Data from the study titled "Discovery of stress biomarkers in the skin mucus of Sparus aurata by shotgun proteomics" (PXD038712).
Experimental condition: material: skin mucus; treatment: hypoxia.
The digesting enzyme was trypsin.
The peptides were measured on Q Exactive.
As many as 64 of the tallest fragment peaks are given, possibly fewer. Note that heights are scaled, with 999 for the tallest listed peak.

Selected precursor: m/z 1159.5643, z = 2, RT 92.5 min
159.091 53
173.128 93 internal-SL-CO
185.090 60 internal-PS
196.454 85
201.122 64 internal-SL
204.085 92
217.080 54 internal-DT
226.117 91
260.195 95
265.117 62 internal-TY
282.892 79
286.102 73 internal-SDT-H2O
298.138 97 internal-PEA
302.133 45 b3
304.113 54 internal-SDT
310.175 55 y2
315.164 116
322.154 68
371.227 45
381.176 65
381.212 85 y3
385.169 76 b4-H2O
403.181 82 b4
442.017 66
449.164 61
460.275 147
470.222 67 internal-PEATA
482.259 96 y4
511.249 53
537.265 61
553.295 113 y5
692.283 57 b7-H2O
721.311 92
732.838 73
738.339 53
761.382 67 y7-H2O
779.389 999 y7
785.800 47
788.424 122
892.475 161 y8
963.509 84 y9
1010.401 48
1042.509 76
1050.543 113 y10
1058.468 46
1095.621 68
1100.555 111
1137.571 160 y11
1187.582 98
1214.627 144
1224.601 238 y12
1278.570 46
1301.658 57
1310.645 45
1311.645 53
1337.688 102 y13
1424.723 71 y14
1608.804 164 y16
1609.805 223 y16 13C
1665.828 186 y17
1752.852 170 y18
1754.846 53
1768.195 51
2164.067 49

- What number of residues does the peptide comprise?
  It has 23 residues.

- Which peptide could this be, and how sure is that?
  VSDTYSGPSSLSSSALPEATAYK, 0.90

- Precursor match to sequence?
  Computed m/z 1159.5554, giving +7.7 ppm error.

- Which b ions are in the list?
  b3 and b4.

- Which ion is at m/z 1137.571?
  Peak at m/z 1137.571, assigned y11: the last 11 residues (SSALPEATAYK), charge 1+.